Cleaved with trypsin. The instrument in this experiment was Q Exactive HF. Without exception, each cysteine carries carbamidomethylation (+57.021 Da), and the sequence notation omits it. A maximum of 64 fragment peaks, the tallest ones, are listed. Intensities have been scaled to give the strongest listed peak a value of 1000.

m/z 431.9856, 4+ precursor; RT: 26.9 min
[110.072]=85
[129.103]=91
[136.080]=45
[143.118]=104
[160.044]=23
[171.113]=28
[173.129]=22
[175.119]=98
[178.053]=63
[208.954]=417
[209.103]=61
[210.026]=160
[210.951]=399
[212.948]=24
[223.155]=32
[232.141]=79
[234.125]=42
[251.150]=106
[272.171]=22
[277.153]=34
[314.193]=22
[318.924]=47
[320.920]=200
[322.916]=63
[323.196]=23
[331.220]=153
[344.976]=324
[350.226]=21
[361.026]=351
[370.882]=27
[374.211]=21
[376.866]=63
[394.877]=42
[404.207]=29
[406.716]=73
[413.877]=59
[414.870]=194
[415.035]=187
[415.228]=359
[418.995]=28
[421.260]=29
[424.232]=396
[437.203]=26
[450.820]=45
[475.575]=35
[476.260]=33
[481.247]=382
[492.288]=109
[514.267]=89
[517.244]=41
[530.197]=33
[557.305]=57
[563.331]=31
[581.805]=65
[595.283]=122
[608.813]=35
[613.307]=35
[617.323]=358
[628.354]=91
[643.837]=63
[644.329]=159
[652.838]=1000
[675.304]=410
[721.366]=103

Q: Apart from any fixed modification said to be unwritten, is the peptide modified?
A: Yes. To report: oxidation on W10.

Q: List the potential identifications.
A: {"AVIHAATVDW[Oxidation]AKDRR": "high, 90%"}

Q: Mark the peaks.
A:
- y1, 175.119
- y2, 331.220
- y5²⁺, 323.196
- y6²⁺, 424.232
- y9²⁺, 581.805
- y10²⁺, 617.323
- y11²⁺, 652.838
- y12²⁺, 721.366
- y12³⁺, 481.247
- b2, 171.113
- b4, 421.260
- b5, 492.288
- b6, 563.331
- y2-NH3, 314.193
- y5-NH3, 628.354
- y6-H2O²⁺, 415.228
- y10-NH3²⁺, 608.813
- y11-H2O²⁺, 643.837
- y11-NH3²⁺, 644.329
- a2, 143.118
- int. HA, 209.103
- int. IH-CO, 223.155
- int. IH, 251.150
- int. DW[Oxidation]AK, 517.244
- imm H, 110.072

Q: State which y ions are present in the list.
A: y1, y2, y5, y6, y9, y10, y11 and y12.

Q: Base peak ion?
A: m/z 652.838 is assigned as y11²⁺, that is, the last 11 residues (AATVDWAKDRR), charge 2+.

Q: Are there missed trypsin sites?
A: 2; cleavage was missed after K12 and R14.

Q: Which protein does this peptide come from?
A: Uncharacterized protein (CHLRE_16g685400v5, A8ISA5), residues 233 to 247.